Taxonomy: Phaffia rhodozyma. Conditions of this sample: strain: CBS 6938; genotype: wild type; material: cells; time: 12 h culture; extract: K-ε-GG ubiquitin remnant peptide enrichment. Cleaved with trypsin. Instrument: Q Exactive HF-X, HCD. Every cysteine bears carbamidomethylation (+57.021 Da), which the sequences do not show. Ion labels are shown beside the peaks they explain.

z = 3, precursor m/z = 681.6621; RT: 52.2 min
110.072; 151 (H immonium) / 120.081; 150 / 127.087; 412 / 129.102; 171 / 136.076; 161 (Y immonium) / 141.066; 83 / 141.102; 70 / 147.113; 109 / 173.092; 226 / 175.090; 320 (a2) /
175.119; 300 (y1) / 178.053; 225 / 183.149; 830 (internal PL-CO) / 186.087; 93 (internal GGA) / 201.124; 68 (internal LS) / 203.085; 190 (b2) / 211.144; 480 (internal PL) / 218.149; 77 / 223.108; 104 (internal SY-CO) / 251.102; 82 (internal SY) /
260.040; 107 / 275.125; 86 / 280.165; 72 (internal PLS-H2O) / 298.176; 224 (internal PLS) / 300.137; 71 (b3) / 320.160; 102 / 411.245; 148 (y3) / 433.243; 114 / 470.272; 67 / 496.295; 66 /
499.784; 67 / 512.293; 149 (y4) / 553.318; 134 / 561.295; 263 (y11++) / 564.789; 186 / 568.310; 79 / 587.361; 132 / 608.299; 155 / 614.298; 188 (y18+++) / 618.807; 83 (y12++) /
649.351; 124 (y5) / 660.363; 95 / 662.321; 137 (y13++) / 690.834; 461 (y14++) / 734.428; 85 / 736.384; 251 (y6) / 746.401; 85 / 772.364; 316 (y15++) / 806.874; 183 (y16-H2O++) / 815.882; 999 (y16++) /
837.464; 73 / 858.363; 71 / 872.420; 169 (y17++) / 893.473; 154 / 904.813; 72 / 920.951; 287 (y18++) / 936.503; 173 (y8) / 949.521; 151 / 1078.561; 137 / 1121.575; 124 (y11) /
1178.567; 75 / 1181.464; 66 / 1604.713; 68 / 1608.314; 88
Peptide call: AMPLSYGSDGGASLSHTHVR
Est. probability: 0.99
Monoisotopic mass: 2041.9640 Da
Precursor error: +0.2 ppm
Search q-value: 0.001
Protein match: Aminomethyltransferase (A0A0F7SR62)
Neutral mass: 2041.964 Da
Residues the ladder does not order: A1-M2, G10-A12, S13-L14, H18-V19